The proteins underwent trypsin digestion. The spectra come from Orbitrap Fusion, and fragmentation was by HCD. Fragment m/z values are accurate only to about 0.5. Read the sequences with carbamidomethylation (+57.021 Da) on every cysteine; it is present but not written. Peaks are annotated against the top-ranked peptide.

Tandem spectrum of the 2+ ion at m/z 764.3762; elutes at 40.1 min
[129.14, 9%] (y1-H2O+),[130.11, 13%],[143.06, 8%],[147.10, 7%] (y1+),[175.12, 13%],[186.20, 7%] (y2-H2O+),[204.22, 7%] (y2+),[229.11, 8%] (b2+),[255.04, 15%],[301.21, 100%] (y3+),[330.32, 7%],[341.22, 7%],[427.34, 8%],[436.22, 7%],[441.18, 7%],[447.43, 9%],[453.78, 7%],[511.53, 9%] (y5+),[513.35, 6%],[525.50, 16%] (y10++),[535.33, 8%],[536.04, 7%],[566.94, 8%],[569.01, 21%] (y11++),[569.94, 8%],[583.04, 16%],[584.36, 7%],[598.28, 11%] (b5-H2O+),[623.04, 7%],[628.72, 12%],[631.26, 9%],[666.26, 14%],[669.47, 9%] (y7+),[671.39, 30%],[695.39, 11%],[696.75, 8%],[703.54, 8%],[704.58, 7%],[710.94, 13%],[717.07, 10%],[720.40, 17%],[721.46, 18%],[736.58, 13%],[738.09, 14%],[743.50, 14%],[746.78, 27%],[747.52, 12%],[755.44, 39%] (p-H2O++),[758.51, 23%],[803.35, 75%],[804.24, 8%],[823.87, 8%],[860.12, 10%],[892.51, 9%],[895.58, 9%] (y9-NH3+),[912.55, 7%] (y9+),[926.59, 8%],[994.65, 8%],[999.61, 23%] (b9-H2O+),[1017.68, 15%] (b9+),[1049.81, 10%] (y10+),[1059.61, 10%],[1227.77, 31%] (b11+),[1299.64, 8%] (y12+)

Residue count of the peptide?
14 amino acid residues.

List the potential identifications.
DLYSHQDGTPLPGK (99%)

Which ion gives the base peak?
That peak, m/z 301.21, is y3+: the last 3 residues (PGK), charge 1+.

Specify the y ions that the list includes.
y1, y2, y3, y5, y7, y9, y10, y11 and y12.